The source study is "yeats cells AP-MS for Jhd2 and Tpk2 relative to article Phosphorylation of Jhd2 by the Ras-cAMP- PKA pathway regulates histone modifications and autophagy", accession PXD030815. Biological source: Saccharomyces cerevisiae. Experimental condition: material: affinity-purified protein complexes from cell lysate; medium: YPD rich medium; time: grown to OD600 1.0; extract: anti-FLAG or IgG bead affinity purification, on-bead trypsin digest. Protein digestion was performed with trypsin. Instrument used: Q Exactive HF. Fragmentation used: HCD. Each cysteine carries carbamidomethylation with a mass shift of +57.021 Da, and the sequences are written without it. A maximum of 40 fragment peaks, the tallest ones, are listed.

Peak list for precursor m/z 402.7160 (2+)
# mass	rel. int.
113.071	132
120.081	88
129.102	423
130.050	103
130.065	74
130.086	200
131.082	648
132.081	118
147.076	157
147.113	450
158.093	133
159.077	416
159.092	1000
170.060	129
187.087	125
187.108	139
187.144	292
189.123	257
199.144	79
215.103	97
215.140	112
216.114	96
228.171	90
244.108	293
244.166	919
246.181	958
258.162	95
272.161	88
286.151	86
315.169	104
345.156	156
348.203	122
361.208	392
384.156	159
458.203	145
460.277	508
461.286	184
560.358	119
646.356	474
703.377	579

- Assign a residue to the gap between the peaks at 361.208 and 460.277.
  Measured gap 99.069 versus residue mass 99.068: a match to valine (V).

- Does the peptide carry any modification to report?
  No, nothing to report.

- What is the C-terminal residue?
  It is lysine (K).

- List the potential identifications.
  TGWVDVK [very high, 99%]

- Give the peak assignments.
  m/z 129.102: y1-H2O
m/z 130.086: y1-NH3
m/z 131.082: a2
m/z 147.113: y1
m/z 159.077: b2
m/z 159.092: imm(W)
m/z 187.108: VD-CO internal
m/z 215.103: VD internal
m/z 216.114: GW-CO internal
m/z 228.171: y2-H2O
m/z 244.108: GW internal
m/z 246.181: y2
m/z 315.169: y5-NH3++
m/z 345.156: b3
m/z 361.208: y3
m/z 458.203: GWVD internal
m/z 460.277: y4
m/z 646.356: y5
m/z 703.377: y6

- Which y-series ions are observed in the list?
  y1, y2, y3, y4, y5 and y6.